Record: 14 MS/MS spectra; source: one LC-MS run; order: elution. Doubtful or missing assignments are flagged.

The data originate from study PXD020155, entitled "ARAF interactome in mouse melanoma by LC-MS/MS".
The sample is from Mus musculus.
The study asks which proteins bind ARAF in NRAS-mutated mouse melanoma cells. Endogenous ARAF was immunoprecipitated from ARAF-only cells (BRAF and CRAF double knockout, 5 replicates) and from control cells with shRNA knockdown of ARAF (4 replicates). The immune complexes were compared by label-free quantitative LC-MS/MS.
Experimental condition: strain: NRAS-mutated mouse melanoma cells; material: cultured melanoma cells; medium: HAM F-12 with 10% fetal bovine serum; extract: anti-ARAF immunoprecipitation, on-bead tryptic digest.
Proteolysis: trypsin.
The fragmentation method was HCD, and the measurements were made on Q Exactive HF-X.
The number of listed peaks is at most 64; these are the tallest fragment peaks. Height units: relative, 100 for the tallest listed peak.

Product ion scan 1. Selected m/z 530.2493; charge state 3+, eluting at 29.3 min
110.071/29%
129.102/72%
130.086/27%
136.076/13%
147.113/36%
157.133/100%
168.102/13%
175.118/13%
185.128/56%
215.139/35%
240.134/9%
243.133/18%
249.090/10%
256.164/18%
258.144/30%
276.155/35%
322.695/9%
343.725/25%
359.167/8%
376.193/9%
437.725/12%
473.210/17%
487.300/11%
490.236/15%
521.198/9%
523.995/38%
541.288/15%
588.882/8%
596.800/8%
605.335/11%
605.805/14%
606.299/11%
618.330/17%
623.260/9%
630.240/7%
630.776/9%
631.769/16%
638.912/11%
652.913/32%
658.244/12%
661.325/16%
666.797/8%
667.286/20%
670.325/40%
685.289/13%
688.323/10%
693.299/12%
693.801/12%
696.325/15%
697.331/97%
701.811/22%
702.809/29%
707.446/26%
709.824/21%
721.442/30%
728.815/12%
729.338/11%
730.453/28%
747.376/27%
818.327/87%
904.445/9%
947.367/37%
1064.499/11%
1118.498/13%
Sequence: ALAAGGYDVEKNNSR, carrying an aluminium ion in place of three protons (+23.958 Da) at an undetermined site, probability 90%
Peak labels: 175.118 y1 | 376.193 y3 | 490.236 y4 | 618.330 y5 | 747.376 y6 | 631.769 y11^2 | 667.286 y12^2 | 702.809 y13^2 | 185.128 b2 | 256.164 b3 | 359.167 y3-NH3 | 473.210 y4-NH3 | 623.260 y11-NH3^2 | 693.801 y13-H2O^2 | 157.133 a2 | 136.076 Y immonium

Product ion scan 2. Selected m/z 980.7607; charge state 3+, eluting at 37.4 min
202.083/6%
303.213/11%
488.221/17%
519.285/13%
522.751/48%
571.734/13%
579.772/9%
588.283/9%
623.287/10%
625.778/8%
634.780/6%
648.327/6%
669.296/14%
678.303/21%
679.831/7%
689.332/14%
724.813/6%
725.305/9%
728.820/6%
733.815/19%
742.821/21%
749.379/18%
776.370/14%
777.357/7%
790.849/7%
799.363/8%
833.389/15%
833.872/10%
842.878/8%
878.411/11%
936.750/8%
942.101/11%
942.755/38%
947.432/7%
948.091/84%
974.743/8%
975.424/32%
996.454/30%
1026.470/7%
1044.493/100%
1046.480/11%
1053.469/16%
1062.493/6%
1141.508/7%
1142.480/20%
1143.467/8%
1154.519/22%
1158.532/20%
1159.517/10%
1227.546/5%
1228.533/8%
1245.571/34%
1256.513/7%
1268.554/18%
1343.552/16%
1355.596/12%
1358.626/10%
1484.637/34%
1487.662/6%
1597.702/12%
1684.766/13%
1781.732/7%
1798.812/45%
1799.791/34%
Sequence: RGPNYTSGYGTNSELSNPS[+79.9663]ETESERK, probability 98%
Share of listed intensity explained: 77%
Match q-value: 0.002
Protein match: RNA-binding protein FXR1 (Fxr1, Q61584)
Position in protein: 420-445
Residues whose order the peaks leave open: R1-Y5, P18-S19, S23-E24, R25-K26
Peak labels: 303.213 y2 | 519.285 y4 | 648.327 y5 | 749.379 y6 | 878.411 y7 | 1142.480 y9 | 571.734 y9^2 | 1256.513 y10 | 1343.552 y11 | 728.820 y12^2 | 588.283 b5 | 689.332 b6 | 776.370 b7 | 833.389 b8 | 996.454 b9 | 1053.469 b10 | 1154.519 b11 | 1268.554 b12 | 634.780 b12^2 | 1355.596 b13 | 678.303 b13^2 | 1484.637 b14 | 742.821 b14^2 | 1597.702 b15 | 799.363 b15^2 | 1684.766 b16 | 842.878 b16^2 | 1798.812 b17 | 947.432 y8-H3PO4 | 1044.493 y9-H3PO4 | 522.751 y9-H3PO4^2 | 1158.532 y10-H3PO4 | 579.772 y10-H3PO4^2 | 1245.571 y11-H3PO4 | 623.287 y11-H3PO4^2 | 679.831 y12-H3PO4^2 | 625.778 b12-H2O^2 | 669.296 b13-H2O^2 | 733.815 b14-H2O^2 | 790.849 b15-NH3^2 | 833.872 b16-H2O^2 | 948.091 prec-H3PO4^3 | 974.743 prec-H2O^3 | 202.083 NS internal

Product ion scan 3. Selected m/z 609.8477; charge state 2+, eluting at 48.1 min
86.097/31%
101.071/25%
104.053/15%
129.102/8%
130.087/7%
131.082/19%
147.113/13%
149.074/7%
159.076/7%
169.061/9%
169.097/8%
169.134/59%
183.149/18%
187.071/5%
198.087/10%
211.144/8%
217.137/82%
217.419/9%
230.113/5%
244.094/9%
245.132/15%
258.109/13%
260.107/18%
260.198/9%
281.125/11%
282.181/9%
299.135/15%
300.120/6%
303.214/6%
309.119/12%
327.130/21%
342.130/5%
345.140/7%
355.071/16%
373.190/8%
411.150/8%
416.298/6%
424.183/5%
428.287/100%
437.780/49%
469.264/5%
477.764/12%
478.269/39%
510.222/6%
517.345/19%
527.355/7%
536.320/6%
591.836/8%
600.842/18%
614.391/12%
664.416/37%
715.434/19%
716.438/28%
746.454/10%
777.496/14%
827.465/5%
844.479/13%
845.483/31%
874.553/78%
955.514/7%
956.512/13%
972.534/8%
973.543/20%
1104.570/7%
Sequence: EGGTPLFTLRK, probability 99%
Share of listed intensity explained: 32%
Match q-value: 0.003
Protein match: Dihydrolipoyllysine-residue succinyltransferase component of 2-oxoglutarate dehydrogenase complex, mitochondrial (Dlst, Q9D2G2)
Position in protein: 136-146
Residues whose order the peaks leave open: E1-G2
Peak labels: 147.113 y1 | 303.214 y2 | 416.298 y3 | 517.345 y4 | 664.416 y5 | 777.496 y6 | 874.553 y7 | 437.780 y7^2 | 187.071 b2 | 244.094 b3 | 345.140 b4 | 129.102 y1-H2O | 130.087 y1-NH3 | 536.320 y10-H2O^2 | 169.061 b2-H2O | 327.130 b4-H2O | 424.183 b5-H2O | 159.076 a2 | 600.842 prec-H2O^2 | 86.097 L/I immonium

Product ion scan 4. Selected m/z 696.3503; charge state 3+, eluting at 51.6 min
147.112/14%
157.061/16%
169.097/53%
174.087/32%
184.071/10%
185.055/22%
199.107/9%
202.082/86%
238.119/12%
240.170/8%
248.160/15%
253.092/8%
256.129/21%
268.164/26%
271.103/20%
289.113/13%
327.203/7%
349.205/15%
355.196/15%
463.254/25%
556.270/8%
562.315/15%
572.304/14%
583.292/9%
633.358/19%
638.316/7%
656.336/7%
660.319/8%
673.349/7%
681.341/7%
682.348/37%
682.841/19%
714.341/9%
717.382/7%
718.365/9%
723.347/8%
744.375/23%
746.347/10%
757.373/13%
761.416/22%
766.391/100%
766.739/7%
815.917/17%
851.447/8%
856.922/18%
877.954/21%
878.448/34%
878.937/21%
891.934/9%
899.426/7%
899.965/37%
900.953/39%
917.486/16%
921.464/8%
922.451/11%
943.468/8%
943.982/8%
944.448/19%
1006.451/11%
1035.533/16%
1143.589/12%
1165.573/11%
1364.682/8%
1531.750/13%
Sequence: NSSPAVPAPTPEGVQAVNTTK + a sodium ion in place of a proton (+21.982 Da) (site open), probability 90%
Protein match: Treacle protein (Tcof1, O08784)
Position in protein: 851-871
Peak labels: 147.112 y1 | 248.160 y2 | 349.205 y3 | 463.254 y4 | 562.315 y5 | 633.358 y6 | 761.416 y7 | 1165.573 y11 | 583.292 y11^2 | 682.348 y13^2 | 1531.750 y15 | 766.391 y15^2 | 815.917 y16^2 | 851.447 y17^2 | 899.965 y18^2 | 943.468 y19^2 | 202.082 b2 | 289.113 b3 | 556.270 b6 | 922.451 b10 | 744.375 y7-NH3 | 673.349 y13-H2O^2 | 757.373 y15-H2O^2 | 184.071 b2-H2O | 185.055 b2-NH3 | 271.103 b3-H2O | 174.087 a2 | 169.097 PA internal | 199.107 PT internal | 238.119 SPA-H2O internal | 256.129 SPA internal | 268.164 PAV internal | 355.196 SPAV internal

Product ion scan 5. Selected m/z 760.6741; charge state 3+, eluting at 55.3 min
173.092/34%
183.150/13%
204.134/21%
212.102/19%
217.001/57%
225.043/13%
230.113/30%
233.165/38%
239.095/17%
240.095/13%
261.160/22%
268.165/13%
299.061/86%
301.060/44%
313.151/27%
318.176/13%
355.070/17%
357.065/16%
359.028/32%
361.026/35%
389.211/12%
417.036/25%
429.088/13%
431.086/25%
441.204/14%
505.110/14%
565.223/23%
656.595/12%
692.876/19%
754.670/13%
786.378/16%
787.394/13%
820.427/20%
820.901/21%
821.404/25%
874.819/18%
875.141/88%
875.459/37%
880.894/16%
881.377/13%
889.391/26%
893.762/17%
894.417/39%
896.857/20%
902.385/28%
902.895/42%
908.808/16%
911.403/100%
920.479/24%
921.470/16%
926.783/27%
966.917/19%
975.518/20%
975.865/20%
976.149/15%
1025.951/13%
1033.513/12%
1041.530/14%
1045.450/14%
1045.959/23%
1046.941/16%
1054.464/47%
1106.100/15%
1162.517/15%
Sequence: TAGTQPYVGTDTTENFAVANGK and a calcium ion in place of two protons (+37.947 Da), position not fixed by the fragments, probability 40%
Peak labels: 204.134 y2 | 318.176 y3 | 389.211 y4 | 820.427 y8 | 911.403 y17^2 | 1025.951 y19^2 | 1054.464 y20^2 | 173.092 b2 | 230.113 b3 | 902.385 y17-H2O^2 | 902.895 y17-NH3^2 | 966.917 y18-NH3^2 | 1045.450 y20-H2O^2 | 1045.959 y20-NH3^2 | 212.102 b3-H2O | 313.151 b4-H2O | 441.204 b5-H2O | 754.670 prec-H2O^3

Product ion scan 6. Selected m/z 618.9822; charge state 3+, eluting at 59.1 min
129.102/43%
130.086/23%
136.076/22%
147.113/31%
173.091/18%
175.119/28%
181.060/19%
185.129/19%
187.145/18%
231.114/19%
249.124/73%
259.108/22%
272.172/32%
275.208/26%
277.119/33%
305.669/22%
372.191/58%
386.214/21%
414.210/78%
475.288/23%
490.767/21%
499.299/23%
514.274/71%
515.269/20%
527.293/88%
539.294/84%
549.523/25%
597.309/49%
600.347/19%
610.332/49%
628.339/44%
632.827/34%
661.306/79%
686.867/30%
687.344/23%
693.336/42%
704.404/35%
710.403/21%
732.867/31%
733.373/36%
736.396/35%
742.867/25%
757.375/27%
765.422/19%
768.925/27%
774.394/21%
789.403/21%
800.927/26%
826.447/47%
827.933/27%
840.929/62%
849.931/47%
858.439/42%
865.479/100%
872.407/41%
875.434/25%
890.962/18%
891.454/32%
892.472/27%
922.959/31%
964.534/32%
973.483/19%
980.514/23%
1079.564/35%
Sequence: EFLAEGQDVGSFVAEKK at M+1, probability 99%
Share of listed intensity explained: 29%
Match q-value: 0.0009
Protein match: Eukaryotic translation initiation factor 4 gamma 1 (Eif4g1, Q6NZJ6)
Position in protein: 1405-1421
Residues whose order the peaks leave open: E1-F2, A4-E5, G6-Q7, G10-V13, A14-E15
Peak labels: 147.113 y1 | 275.208 y2 | 475.288 y4 | 865.479 y8 | 964.534 y9 | 1079.564 y10 | 632.827 y12^2 | 732.867 y14^2 | 789.403 y15^2 | 277.119 b2 | 129.102 y1-H2O | 130.086 y1-NH3 | 704.404 y6-NH3 | 259.108 b2-H2O | 372.191 b3-H2O | 249.124 a2 | 733.373 y14^2 M+1

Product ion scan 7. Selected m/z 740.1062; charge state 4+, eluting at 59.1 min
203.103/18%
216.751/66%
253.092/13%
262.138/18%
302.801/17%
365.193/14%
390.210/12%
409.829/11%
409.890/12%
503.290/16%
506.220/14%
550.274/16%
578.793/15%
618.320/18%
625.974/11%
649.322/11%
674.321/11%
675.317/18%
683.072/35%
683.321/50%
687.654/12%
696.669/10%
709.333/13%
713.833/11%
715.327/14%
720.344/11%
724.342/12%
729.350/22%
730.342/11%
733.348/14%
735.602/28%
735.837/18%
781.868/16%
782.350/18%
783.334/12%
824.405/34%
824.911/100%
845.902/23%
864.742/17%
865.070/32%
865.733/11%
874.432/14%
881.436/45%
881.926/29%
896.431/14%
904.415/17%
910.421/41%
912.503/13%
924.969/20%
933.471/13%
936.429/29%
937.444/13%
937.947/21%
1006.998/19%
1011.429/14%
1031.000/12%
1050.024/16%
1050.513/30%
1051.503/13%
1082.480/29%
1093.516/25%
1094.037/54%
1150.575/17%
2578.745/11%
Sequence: NIHDTSDLDAIAKDVFQHSQSRTDDK at M+1, probability 99%
Share of listed intensity explained: 38%
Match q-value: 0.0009
Protein match: Constitutive coactivator of PPAR-gamma-like protein 1 (FAM120A, Q6A0A9)
Position in protein: 292-317
Residues whose order the peaks leave open: N1-I2, D4-D7, V15-H18, S19-D24
Peak labels: 262.138 y2 | 936.429 y8 | 724.342 y12^2 | 781.868 y13^2 | 845.902 y14^2 | 881.436 y15^2 | 649.322 y17^3 | 1031.000 y18^2 | 687.654 y18^3 | 864.742 y23^3 | 910.421 y24^3 | 683.072 y24^4 | 365.193 b3 | 783.334 b7 | 1011.429 b9 | 506.220 b9^2 | 1082.480 b10 | 674.321 b18^3 | 937.444 b25^3 | 715.327 y12-H2O^2 | 933.471 b17-H2O^2 | 735.602 prec-NH3^4 | 683.321 y24^4 M+1 | 865.070 y23^3 M+1

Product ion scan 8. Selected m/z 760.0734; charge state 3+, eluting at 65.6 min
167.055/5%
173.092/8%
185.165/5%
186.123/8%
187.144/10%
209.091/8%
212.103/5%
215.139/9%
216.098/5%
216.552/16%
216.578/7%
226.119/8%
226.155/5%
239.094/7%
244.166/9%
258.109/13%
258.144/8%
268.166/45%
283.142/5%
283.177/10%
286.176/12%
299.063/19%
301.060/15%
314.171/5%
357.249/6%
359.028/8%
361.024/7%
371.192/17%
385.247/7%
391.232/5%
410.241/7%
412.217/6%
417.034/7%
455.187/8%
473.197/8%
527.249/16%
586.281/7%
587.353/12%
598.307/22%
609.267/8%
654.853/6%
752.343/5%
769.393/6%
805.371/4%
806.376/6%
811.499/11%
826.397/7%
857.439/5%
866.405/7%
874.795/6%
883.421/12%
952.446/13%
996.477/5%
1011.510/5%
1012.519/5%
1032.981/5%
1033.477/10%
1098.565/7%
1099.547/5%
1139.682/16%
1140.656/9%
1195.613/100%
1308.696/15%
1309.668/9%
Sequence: ATLVSQGAEIIPSGTEHPVFPK, probability 99%
Share of listed intensity explained: 46%
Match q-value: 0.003
Protein match: FMR1-interacting protein NUFIP2 (Nufip2, Q5F2E7)
Position in protein: 540-561
Residues whose order the peaks leave open: A1-T2, S5-E9, S13-H17, P18-V19, P21-K22
Peak labels: 244.166 y2 | 391.232 y3 | 587.353 y5 | 1098.565 y10 | 1195.613 y11 | 598.307 y11^2 | 1308.696 y12 | 654.853 y12^2 | 173.092 b2 | 286.176 b3 | 385.247 b4 | 857.439 b9 | 226.155 y2-H2O | 268.166 b3-H2O | 357.249 a4 | 258.109 GAE internal | 314.171 AEI internal | 371.192 GAEI internal | 609.267 PSGTEH internal

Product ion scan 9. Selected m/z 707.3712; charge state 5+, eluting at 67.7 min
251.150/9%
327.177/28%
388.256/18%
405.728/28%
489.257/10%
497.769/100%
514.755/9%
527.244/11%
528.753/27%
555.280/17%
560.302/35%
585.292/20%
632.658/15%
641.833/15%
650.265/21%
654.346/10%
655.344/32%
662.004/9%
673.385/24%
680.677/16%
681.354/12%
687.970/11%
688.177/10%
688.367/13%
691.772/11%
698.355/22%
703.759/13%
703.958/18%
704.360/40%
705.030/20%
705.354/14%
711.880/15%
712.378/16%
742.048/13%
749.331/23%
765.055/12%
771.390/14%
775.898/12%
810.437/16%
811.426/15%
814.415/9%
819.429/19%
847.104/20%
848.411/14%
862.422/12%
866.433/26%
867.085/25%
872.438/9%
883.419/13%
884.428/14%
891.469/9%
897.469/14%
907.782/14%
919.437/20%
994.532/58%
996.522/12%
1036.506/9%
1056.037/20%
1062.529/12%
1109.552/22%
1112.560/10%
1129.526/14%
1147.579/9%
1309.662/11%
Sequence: RTS[+79.9663]PQVLGHILKPGTTESGALSLDPSHIGDLQK, probability 90%; or RT[+79.9663]SPQVLGHILKPGTTESGALSLDPSHIGDLQK, probability 10%
Share of listed intensity explained: 68%
Protein match: FMR1-interacting protein NUFIP2 (Nufip2, Q5F2E7)
Position in protein: 568-600
Residues whose order the peaks leave open: R1-Q5, K12-E17, S22-L23, G29-D30, L31-K33
Peak labels (first sequence): 388.256 y3 | 560.302 y5 | 673.385 y6 | 810.437 y7 | 405.728 y7^2 | 897.469 y8 | 994.532 y9 | 497.769 y9^2 | 1109.552 y10 | 555.280 y10^2 | 1309.662 y12 | 655.344 y12^2 | 711.880 y13^2 | 775.898 y15^2 | 819.429 y16^2 | 650.265 b5 | 749.331 b6 | 862.422 b7 | 919.437 b8 | 528.753 b9^2 | 585.292 b10^2 | 641.833 b11^2 | 632.658 b17^3 | 680.677 b19^3 | 1056.037 b20^2 | 704.360 b20^3 | 1112.560 b21^2 | 742.048 b21^3 | 847.104 b24^3 | 489.257 y9-NH3^2 | 327.177 b3-H3PO4 | 1147.579 b22-NH3^2 | 703.759 prec-H2O^5 | 703.958 prec-NH3^5 | 251.150 HI internal | 712.378 y13^2 M+1

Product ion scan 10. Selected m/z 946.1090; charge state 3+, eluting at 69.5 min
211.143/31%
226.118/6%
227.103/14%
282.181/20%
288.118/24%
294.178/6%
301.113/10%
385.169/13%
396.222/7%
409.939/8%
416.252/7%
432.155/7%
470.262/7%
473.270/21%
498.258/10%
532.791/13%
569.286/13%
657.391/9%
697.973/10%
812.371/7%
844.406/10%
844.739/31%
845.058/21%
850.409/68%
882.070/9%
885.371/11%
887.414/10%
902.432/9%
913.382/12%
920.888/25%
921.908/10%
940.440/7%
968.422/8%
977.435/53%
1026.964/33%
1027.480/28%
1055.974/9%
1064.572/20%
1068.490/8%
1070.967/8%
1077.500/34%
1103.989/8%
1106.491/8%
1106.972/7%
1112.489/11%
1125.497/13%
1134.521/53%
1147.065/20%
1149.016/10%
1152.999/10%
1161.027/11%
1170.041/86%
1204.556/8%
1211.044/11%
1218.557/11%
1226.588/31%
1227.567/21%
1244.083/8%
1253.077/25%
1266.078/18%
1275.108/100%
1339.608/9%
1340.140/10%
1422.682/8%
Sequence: SAEPLANTVLASETEEEGNAQALGPTAK + a calcium ion in place of two protons (+37.947 Da) (site open), probability 40%
Peak labels: 416.252 y4 | 473.270 y5 | 657.391 y7 | 885.371 y17^2 | 920.888 y18^2 | 977.435 y19^2 | 1026.964 y20^2 | 1077.500 y21^2 | 1134.521 y22^2 | 1170.041 y23^2 | 1226.588 y24^2 | 1275.108 y25^2 | 850.409 y25^3 | 1339.608 y26^2 | 288.118 b3 | 385.169 b4 | 498.258 b5 | 569.286 b6 | 968.422 y19-H2O^2 | 1068.490 y21-H2O^2 | 1125.497 y22-H2O^2 | 1161.027 y23-H2O^2 | 1266.078 y25-H2O^2 | 470.262 a5 | 940.440 prec-NH3^3 | 211.143 PL internal | 227.103 EP internal | 282.181 PLA internal | 301.113 EGN internal | 396.222 PLAN internal

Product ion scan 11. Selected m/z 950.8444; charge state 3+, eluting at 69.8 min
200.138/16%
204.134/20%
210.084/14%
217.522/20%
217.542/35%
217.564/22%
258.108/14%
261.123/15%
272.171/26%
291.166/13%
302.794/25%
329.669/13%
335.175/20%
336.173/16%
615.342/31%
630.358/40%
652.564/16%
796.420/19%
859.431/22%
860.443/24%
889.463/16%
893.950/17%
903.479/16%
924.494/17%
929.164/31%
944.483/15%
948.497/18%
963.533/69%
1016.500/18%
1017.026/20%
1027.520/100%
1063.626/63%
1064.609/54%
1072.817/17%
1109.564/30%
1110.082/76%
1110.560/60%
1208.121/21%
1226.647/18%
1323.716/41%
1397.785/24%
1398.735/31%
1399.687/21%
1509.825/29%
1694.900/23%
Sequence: GQLGRPILDIPYWNAKPAPM[+15.9949]PNIGSK at M+1, probability 80%; or GQLGRPILDIPYWNAKPAP[+15.9949]MPNIGSK at M+1, probability 5%
Protein match: E3 ubiquitin-protein ligase MYCBP2 (Mycbp2, Q7TPH6)
Position in protein: 1021-1046
Peak labels (first sequence): 291.166 y3 | 615.342 y6 | 859.431 y8 | 1027.520 y10 | 1226.647 y12 | 893.950 y16^2 | 1063.626 b10 | 1323.716 b12 | 1509.825 b13 | 1694.900 b15 | 903.479 b16-NH3^2 | 1109.564 b20-NH3^2

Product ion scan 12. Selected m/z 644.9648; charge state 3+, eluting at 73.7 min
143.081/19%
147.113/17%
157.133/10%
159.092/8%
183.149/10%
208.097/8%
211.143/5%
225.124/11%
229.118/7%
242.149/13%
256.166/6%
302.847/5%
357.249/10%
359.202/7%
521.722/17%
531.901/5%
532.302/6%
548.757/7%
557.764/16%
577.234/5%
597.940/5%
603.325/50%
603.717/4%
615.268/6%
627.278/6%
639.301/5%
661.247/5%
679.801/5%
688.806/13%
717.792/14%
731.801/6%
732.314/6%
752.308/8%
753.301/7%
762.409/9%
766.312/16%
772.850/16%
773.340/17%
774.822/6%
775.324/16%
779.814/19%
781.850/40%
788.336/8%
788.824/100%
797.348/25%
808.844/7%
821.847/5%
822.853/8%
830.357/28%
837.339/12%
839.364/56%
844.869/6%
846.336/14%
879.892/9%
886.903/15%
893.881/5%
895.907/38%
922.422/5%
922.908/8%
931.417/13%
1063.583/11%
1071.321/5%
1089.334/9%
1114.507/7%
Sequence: not identified

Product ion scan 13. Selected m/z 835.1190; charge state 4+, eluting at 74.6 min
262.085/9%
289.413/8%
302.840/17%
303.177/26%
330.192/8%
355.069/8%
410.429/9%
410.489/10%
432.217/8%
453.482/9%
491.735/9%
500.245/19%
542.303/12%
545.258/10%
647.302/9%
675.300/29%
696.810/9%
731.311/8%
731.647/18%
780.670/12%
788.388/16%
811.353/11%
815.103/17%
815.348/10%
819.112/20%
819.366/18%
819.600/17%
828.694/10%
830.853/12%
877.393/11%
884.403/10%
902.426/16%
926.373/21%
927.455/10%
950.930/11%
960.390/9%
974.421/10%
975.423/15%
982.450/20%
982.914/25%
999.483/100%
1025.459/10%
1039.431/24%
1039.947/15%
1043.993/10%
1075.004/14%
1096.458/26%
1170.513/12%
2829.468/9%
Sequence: ADNNFNKEQQNAFYEILNM[+15.9949]PNLNEEQR, carrying a potassium ion in place of a proton (+37.956 Da) at an undetermined site, probability 40%
Peak labels: 303.177 y2 | 432.217 y3 | 675.300 y5 | 788.388 y6 | 902.426 y7 | 999.483 y8 | 500.245 y8^2 | 982.450 y15^2 | 926.373 b15^2 | 982.914 b16^2 | 1096.458 b18^2 | 491.735 y8-NH3^2 | 830.853 prec-NH3^4 | 262.085 NM[+15.9949] internal

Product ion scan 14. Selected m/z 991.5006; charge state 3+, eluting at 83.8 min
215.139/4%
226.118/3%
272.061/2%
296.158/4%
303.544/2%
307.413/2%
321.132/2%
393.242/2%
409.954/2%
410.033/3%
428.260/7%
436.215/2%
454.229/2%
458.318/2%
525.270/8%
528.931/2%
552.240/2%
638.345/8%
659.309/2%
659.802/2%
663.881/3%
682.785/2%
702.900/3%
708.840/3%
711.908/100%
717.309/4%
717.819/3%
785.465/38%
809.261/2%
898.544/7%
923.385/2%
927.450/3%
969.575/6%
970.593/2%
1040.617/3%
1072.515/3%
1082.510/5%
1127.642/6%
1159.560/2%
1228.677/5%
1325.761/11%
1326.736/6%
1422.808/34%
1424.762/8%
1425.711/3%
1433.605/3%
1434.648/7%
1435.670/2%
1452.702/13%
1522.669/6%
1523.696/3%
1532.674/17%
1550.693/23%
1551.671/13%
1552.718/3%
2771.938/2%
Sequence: TLSS[+79.9663]PSNRPSGEASVPPTSAALPFLPVGR, probability 65%; or TLS[+79.9663]SPSNRPSGEASVPPTSAALPFLPVGR, probability 15%; or TLSSPS[+79.9663]NRPSGEASVPPTSAALPFLPVGR, probability 5%
Protein match: Ataxin-2-like protein (Atxn2l, Q7TQH0)
Position in protein: 419-447
Peak labels (first sequence): 428.260 y4 | 785.465 y7 | 393.242 y7^2 | 898.544 y8 | 969.575 y9 | 1040.617 y10 | 1127.642 y11 | 1325.761 y13 | 1422.808 y14 | 711.908 y14^2 | 215.139 b2 | 923.385 b8 | 682.785 b13^2 | 1550.693 b15 | 702.900 y14-H2O^2 | 1433.605 b14-H2O | 717.309 b14-H2O^2 | 1452.702 b15-H3PO4 | 1532.674 b15-H2O | 296.158 PPT internal | 454.229 PPTSA internal